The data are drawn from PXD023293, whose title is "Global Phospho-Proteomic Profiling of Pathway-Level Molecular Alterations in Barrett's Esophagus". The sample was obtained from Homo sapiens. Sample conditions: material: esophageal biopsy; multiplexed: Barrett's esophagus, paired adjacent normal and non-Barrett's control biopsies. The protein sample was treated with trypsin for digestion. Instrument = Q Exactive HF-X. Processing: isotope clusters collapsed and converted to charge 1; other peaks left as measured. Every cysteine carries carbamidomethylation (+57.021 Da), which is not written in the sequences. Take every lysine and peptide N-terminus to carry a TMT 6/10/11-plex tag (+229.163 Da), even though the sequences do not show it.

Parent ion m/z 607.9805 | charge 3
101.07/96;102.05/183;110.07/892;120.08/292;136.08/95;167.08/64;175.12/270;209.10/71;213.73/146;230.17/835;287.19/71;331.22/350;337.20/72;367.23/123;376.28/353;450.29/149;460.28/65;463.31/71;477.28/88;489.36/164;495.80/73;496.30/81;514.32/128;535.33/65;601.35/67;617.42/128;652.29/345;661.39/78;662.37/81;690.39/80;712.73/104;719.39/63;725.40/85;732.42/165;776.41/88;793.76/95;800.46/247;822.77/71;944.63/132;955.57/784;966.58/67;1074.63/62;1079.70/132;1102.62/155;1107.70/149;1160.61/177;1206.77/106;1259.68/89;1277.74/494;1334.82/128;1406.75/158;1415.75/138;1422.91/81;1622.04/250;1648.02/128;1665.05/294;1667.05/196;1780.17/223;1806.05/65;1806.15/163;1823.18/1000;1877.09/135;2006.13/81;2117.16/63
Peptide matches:
#1 GQVFALSTHPYGCR (very likely, 90%)
Modifications: only the fixed ones
Chemical formula: C78[13C]4H125N22[15N]O22S
Theoretical neutral mass: 1820.9195 Da
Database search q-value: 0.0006
Protein: Pumilio homolog 1 (PUM1, Q14671)
Species: Homo sapiens
Residues whose order the peaks leave open: Q2-V3, L6-H9, P10-C13
Matched peaks:
* 101.07 = imm Q
* 110.07 = imm H
* 120.08 = imm F
* 136.08 = imm Y
* 175.12 = y1
* 230.17 = tag ion
* 287.19 = b1
* 514.32 = b3
* 652.29 = y5
* 661.39 = b4
* 732.42 = b5